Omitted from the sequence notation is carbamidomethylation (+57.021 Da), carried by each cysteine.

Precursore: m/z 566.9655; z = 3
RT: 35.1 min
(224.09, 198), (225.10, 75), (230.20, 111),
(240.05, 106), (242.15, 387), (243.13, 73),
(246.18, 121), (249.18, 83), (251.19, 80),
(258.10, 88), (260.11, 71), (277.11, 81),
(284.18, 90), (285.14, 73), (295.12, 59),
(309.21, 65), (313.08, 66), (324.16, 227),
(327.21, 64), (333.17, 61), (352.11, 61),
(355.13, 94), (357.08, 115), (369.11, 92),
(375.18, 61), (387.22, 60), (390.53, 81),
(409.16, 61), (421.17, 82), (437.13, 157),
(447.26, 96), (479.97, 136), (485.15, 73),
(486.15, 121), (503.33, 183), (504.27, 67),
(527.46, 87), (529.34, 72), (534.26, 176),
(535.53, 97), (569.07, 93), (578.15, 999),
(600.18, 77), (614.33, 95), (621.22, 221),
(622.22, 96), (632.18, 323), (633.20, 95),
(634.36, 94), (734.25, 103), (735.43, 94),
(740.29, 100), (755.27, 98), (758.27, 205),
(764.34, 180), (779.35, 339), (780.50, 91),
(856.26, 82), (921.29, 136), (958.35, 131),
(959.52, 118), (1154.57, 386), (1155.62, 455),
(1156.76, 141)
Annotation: [(224.09, "y3++"), (230.20, "b3+"), (313.08, "b4-H2O+"), (333.17, "y2+"), (447.26, "y3+"), (479.97, "y8++"), (529.34, "y9++"), (534.26, "y4+"), (578.15, "y10++"), (614.33, "a7+"), (621.22, "y5+"), (622.22, "y5+ isotope"), (734.25, "y6+"), (764.34, "y14++"), (958.35, "y8+"), (1154.57, "y10+")]
Proposed sequence: TAGTTIPVSHISSNWK [99%]
Modified residues: none
Theoretical neutral mass: 1697.8737 Da
Error: +0.6 ppm
Share of listed intensity explained: 35%
Bond coverage: 10 of 15
Organism: Bacillus subtilis
Observed mass: 1697.875 Da
Specificity: one end was not made by the enzyme

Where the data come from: The sample under study is from Bacillus subtilis subsp. subtilis NCIB 3610 = ATCC 6051 = DSM 10. Sample conditions: strain: NCIB 3610; material: pellicle biofilm cells; time: 32 h. The sample was digested using trypsin. Fragmentation: HCD. Fragment m/z values are accurate only to about 0.5.